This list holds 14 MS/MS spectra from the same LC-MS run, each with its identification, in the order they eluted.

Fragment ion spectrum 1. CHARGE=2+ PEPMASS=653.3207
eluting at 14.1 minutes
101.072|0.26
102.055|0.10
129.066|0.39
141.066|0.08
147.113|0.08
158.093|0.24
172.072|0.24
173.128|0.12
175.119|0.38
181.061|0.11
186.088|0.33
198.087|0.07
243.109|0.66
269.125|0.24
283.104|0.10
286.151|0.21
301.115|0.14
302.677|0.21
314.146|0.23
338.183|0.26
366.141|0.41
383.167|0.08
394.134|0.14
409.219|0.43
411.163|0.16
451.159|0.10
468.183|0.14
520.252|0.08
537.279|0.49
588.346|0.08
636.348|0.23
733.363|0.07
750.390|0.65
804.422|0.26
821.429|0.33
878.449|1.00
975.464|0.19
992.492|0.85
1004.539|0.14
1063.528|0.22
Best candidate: GANANGANVQAYR
Match probability: 99%
Modifications: none
Share of listed intensity explained: 76%
Ion assignments:
- y1, 175.119
- y2, 338.183
- y3, 409.219
- y4, 537.279
- y5, 636.348
- y6, 750.390
- y7, 821.429
- y8, 878.449
- y9, 992.492
- y10, 1063.528
- b2, 129.066
- b3, 243.109
- b4, 314.146
- y1-NH3, 158.093
- y4-NH3, 520.252
- y6-NH3, 733.363
- y9-NH3, 975.464
- b5-NH3, 411.163
- b6-NH3, 468.183
- a2, 101.072
- a4, 286.151
- internal NG, 172.072
- internal AN, 186.088

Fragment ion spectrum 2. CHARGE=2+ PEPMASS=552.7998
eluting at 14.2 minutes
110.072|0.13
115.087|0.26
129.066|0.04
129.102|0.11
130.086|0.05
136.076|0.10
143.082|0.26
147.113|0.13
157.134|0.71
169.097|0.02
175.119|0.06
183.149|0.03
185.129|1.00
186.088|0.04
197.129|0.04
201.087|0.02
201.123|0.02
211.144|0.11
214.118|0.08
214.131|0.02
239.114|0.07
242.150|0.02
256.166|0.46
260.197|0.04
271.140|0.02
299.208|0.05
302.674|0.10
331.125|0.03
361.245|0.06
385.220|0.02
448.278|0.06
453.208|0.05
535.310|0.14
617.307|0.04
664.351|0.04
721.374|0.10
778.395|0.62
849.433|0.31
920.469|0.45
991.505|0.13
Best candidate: LAAAGGESSTLK
Match probability: 99%
Modifications: none
Share of listed intensity explained: 85%
Ion assignments:
- y1, 147.113
- y2, 260.197
- y3, 361.245
- y4, 448.278
- y5, 535.310
- y6, 664.351
- y7, 721.374
- y8, 778.395
- y9, 849.433
- y10, 920.469
- y11, 991.505
- b2, 185.129
- b3, 256.166
- y1-H2O, 129.102
- y1-NH3, 130.086
- a2, 157.134
- internal AA-CO, 115.087
- internal AG, 129.066
- internal AA, 143.082
- internal AGG, 186.088
- internal AAA, 214.118
- internal AAAG, 271.140
- internal GGES, 331.125

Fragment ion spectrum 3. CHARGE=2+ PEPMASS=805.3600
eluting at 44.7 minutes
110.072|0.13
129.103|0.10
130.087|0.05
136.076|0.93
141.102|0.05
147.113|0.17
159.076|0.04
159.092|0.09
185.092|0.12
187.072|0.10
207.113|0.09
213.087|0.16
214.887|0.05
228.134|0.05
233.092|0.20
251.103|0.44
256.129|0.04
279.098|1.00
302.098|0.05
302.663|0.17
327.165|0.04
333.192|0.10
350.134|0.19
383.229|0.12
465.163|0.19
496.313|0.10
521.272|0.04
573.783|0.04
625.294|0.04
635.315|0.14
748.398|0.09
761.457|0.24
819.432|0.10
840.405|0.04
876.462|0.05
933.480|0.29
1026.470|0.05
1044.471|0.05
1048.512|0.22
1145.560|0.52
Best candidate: YDADPDGGAINSTWK
Match probability: 99%
Modifications: none
Share of listed intensity explained: 78%
Ion assignments:
- y1, 147.113
- y2, 333.192
- y4, 521.272
- y5, 635.315
- y6, 748.398
- y7, 819.432
- y8, 876.462
- y9, 933.480
- y10, 1048.512
- y11, 1145.560
- b2, 279.098
- b3, 350.134
- b4, 465.163
- y1-H2O, 129.103
- y1-NH3, 130.087
- a2, 251.103
- internal DA-CO, 159.076
- internal DP-CO, 185.092
- internal DA, 187.072
- internal DP, 213.087
- internal IN, 228.134
- internal DAD, 302.098
- imm. Y, 136.076
- imm. W, 159.092

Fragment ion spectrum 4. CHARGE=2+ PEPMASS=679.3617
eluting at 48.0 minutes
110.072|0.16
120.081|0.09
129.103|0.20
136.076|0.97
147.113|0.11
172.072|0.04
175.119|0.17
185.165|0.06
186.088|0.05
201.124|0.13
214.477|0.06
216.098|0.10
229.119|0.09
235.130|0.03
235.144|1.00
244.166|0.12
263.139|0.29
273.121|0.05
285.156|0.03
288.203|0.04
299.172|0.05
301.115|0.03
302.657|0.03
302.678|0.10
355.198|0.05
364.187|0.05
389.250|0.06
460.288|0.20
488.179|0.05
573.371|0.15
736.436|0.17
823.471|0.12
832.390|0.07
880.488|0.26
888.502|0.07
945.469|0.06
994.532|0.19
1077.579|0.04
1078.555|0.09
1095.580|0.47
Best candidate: YVTNGSYLATIR
Match probability: 99%
Modifications: none
Share of listed intensity explained: 75%
Ion assignments:
- y1, 175.119
- y2, 288.203
- y3, 389.250
- y4, 460.288
- y5, 573.371
- y6, 736.436
- y7, 823.471
- y8, 880.488
- y9, 994.532
- y10, 1095.580
- b2, 263.139
- b3, 364.187
- y10-H2O, 1077.579
- y10-NH3, 1078.555
- a2, 235.144
- internal NG, 172.072
- internal VT, 201.124
- internal TN, 216.098
- internal TNG, 273.121
- imm. Y, 136.076

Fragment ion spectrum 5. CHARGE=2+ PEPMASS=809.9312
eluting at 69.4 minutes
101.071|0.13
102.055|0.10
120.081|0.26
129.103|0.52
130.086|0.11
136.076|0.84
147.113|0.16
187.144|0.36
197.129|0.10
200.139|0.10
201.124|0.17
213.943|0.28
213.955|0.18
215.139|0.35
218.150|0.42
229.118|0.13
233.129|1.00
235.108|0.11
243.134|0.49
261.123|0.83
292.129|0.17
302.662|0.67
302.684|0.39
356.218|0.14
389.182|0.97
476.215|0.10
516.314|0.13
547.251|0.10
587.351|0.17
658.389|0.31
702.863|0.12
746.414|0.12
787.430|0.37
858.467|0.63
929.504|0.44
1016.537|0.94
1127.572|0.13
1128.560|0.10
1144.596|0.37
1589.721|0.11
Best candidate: LTPYQSAAEAAQAVAK
Match probability: 99%
Modifications: none
Share of listed intensity explained: 77%
Ion assignments:
- y1, 147.113
- y2, 218.150
- y5, 516.314
- y6, 587.351
- y7, 658.389
- y8, 787.430
- y9, 858.467
- y10, 929.504
- y11, 1016.537
- y12, 1144.596
- y14++, 702.863
- b2, 215.139
- y1-H2O, 129.103
- y1-NH3, 130.086
- y2-H2O, 200.139
- y2-NH3, 201.124
- y12-NH3, 1127.572
- b2-H2O, 197.129
- a2, 187.144
- internal PY-CO, 233.129
- internal PY, 261.123
- internal YQ, 292.129
- internal PYQ, 389.182
- internal PYQS, 476.215
- internal PYQSA, 547.251
- imm. Q, 101.071
- imm. E, 102.055
- imm. Y, 136.076

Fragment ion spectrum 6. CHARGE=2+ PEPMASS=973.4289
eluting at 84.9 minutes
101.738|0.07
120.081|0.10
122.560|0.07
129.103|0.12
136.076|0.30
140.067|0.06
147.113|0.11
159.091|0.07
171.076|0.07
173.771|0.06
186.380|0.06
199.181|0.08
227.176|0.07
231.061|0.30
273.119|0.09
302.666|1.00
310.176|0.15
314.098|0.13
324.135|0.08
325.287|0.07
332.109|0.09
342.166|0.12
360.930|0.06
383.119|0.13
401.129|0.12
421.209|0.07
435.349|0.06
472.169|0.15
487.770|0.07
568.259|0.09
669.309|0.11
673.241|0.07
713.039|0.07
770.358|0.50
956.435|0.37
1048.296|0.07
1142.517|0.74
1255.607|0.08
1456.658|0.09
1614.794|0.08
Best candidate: DDTSANSIWWTTEEYK
Match probability: 99%
Modifications: none
Share of listed intensity explained: 59%
Ion assignments:
- y1, 147.113
- y2, 310.176
- y4, 568.259
- y5, 669.309
- y6, 770.358
- y7, 956.435
- y8, 1142.517
- y9, 1255.607
- b2, 231.061
- b3, 332.109
- y1-H2O, 129.103
- y3-H2O, 421.209
- b3-H2O, 314.098
- b4-H2O, 401.129
- b5-H2O, 472.169
- b7-H2O, 673.241
- internal SAN, 273.119
- imm. Y, 136.076
- imm. W, 159.091

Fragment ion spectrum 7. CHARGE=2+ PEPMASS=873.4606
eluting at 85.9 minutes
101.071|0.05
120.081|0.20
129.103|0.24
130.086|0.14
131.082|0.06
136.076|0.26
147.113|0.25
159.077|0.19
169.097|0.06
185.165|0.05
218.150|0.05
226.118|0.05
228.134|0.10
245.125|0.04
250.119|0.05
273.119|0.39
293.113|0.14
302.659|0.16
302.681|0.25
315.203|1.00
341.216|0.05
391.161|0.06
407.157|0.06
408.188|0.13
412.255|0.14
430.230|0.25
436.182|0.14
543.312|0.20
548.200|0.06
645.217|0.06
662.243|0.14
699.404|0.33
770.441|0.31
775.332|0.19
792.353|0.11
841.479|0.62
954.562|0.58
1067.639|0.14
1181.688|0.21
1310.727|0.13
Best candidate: TGNYENLLAAGVIDPAK
Match probability: 99%
Modifications: none
Share of listed intensity explained: 87%
Ion assignments:
- y1, 147.113
- y2, 218.150
- y3, 315.203
- y4, 430.230
- y5, 543.312
- y7, 699.404
- y8, 770.441
- y9, 841.479
- y10, 954.562
- y11, 1067.639
- y12, 1181.688
- y13, 1310.727
- b2, 159.077
- b3, 273.119
- b4, 436.182
- b7, 792.353
- y1-H2O, 129.103
- y1-NH3, 130.086
- b5-NH3, 548.200
- b6-NH3, 662.243
- b7-NH3, 775.332
- a2, 131.082
- a3, 245.125
- a4, 408.188
- internal PA, 169.097
- internal NL, 228.134
- internal YE, 293.113
- internal NLL, 341.216
- internal NYE, 407.157
- internal NLLA, 412.255
- imm. Y, 136.076

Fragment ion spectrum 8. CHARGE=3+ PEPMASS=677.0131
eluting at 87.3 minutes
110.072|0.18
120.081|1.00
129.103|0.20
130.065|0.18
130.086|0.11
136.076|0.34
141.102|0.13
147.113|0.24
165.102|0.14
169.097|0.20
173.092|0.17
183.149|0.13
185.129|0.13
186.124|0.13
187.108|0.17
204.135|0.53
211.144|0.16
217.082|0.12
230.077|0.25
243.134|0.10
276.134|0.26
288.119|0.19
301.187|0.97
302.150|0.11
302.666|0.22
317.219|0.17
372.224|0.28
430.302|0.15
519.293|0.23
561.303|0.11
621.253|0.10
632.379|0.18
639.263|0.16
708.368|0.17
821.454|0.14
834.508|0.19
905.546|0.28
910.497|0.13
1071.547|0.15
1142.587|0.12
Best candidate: HNNWSLGTDTGTLLFAPGK
Match probability: 90%
Modifications: none
Share of listed intensity explained: 55%
Ion assignments:
- y1, 147.113
- y2, 204.135
- y3, 301.187
- y4, 372.224
- y5, 519.293
- y6, 632.379
- b5, 639.263
- y1-H2O, 129.103
- y1-NH3, 130.086
- y2-H2O, 186.124
- y2-NH3, 187.108
- b5-H2O, 621.253
- internal AP-CO, 141.102
- internal AP, 169.097
- internal TD, 217.082
- imm. H, 110.072
- imm. F, 120.081

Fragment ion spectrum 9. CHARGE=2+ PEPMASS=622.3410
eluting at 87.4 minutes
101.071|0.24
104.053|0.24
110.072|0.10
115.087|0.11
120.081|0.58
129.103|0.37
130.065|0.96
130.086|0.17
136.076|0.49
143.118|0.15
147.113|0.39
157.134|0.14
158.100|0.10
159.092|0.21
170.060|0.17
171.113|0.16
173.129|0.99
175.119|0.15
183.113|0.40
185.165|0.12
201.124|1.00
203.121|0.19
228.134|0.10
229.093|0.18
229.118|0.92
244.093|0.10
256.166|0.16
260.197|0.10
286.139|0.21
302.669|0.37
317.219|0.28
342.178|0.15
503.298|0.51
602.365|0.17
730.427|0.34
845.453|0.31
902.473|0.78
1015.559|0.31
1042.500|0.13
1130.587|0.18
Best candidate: LDLGDGAVWGIK
Match probability: 99%
Modifications: none
Share of listed intensity explained: 53%
Ion assignments:
- y1, 147.113
- y2, 260.197
- y3, 317.219
- y4, 503.298
- y5, 602.365
- y7, 730.427
- y8, 845.453
- y9, 902.473
- y10, 1015.559
- y11, 1130.587
- b2, 229.118
- y1-H2O, 129.103
- y1-NH3, 130.086
- a2, 201.124
- internal LG-CO, 143.118
- internal LG, 171.113
- internal GAV, 228.134
- internal DGA, 244.093
- internal DLG, 286.139
- imm. W, 159.092

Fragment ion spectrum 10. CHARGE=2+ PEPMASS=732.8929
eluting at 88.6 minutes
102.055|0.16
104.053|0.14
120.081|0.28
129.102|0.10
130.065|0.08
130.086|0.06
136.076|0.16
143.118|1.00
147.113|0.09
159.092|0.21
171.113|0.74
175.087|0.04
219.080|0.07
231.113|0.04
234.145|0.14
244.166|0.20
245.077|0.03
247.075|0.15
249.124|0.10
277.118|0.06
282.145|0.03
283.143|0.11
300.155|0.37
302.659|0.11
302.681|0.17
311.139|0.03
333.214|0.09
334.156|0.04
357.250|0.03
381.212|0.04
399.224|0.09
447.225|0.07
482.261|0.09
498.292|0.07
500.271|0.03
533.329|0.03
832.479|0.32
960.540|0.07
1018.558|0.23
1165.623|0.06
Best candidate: GIEFWTPTTVVSK
Match probability: 99%
Modifications: none
Share of listed intensity explained: 73%
Ion assignments:
- y1, 147.113
- y2, 234.145
- y3, 333.214
- y5, 533.329
- y8, 832.479
- y9, 1018.558
- y10, 1165.623
- b2, 171.113
- b3, 300.155
- b4, 447.225
- y1-H2O, 129.102
- y1-NH3, 130.086
- b3-H2O, 282.145
- a2, 143.118
- internal EF-CO, 249.124
- internal EF, 277.118
- internal FW, 334.156
- internal PTTV, 399.224
- internal PTTVV, 498.292
- imm. E, 102.055
- imm. F, 120.081
- imm. W, 159.092

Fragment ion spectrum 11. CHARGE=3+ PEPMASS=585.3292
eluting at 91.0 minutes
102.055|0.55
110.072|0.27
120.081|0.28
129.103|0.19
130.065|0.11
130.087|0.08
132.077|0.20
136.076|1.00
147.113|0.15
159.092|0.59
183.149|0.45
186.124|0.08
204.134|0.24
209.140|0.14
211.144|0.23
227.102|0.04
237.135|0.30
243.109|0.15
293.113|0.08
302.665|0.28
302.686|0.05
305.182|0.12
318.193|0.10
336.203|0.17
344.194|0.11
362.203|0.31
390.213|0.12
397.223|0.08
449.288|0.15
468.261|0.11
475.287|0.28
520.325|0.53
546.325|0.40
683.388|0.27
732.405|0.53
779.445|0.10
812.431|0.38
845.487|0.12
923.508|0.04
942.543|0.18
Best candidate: HVVIAYEPLWAIGTGK
Match probability: 99%
Modifications: none
Share of listed intensity explained: 86%
Ion assignments:
- y1, 147.113
- y2, 204.134
- y3, 305.182
- y4, 362.203
- y5, 475.287
- y6, 546.325
- y7, 732.405
- y8, 845.487
- y9, 942.543
- b2, 237.135
- b3, 336.203
- b4, 449.288
- b5, 520.325
- b6, 683.388
- b7, 812.431
- y1-H2O, 129.103
- y1-NH3, 130.087
- y2-H2O, 186.124
- y4-H2O, 344.194
- b3-H2O, 318.193
- a2, 209.140
- internal PL-CO, 183.149
- internal PL, 211.144
- internal EP, 227.102
- internal YE, 293.113
- internal PLW, 397.223
- internal PLWA, 468.261
- imm. E, 102.055
- imm. H, 110.072
- imm. Y, 136.076
- imm. W, 159.092

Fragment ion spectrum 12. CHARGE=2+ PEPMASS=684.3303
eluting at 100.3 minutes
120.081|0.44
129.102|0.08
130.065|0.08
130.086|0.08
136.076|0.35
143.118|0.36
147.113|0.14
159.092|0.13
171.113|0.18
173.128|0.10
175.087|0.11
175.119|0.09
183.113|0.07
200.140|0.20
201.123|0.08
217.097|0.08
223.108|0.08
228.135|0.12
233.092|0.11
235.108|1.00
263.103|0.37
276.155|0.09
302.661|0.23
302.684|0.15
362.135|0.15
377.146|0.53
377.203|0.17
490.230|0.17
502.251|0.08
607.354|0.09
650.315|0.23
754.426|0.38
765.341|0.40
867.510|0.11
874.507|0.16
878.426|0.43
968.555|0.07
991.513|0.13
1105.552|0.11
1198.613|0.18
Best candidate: DFNLIDSWTEK
Match probability: 99%
Modifications: none
Share of listed intensity explained: 60%
Ion assignments:
- y1, 147.113
- y2, 276.155
- y3, 377.203
- y5, 650.315
- y6, 765.341
- y7, 878.426
- y8, 991.513
- y9, 1105.552
- b2, 263.103
- b3, 377.146
- b4, 490.230
- y1-H2O, 129.102
- y1-NH3, 130.086
- a2, 235.108
- internal NL-CO, 200.140
- internal NL, 228.135
- imm. F, 120.081
- imm. W, 159.092

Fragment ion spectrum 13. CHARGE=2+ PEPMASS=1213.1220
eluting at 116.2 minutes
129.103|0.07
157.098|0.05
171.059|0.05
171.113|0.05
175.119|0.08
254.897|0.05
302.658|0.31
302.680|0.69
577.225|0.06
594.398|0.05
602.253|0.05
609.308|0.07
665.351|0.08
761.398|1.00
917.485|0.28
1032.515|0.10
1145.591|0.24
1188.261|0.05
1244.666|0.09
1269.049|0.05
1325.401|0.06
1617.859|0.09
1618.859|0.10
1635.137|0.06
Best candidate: GVGSFGDTSPLYVIDGVPMGTSIR
Match probability: 90%
Modifications: none
Share of listed intensity explained: 57%
Ion assignments:
- y1, 175.119
- y7, 761.398
- y9, 917.485
- y10, 1032.515
- y11, 1145.591
- y12, 1244.666
- y15, 1617.859
- b2, 157.098
- b7-H2O, 602.253
- a2, 129.103
- y15 13C, 1618.859

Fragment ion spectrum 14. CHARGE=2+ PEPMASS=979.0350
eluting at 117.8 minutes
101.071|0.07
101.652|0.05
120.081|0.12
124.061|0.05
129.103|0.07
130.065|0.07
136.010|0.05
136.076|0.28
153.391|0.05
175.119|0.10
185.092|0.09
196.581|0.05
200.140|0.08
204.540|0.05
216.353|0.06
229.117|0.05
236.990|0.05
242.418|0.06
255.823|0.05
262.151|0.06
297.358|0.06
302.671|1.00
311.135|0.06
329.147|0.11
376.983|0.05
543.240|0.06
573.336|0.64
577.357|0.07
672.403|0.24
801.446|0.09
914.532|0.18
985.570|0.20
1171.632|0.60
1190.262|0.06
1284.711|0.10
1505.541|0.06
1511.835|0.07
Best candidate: GSTTVNLLGEALEVPTLSR
Match probability: 99%
Modifications: none
Share of listed intensity explained: 48%
Ion assignments:
- y1, 175.119
- y2, 262.151
- y5, 573.336
- y6, 672.403
- y7, 801.446
- y8, 914.532
- y9, 985.570
- y11, 1171.632
- y12, 1284.711
- y14, 1511.835
- b4-H2O, 329.147
- b6-NH3, 543.240
- internal EV, 229.117

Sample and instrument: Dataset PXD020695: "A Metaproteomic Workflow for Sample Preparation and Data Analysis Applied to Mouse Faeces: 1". Methodological study of metaproteomics on mouse faeces, assessing sample preparation (with or without low speed centrifugation to remove debris) and data analysis strategies such as metagenome-derived versus single-organism databases and one- versus two-step searches. Metaproteome results are compared with metagenome taxonomy and function. Sample details: organism: mouse gut metagenome; material: faeces. The digestion used trypsin. Acquired on Q Exactive HF with HCD.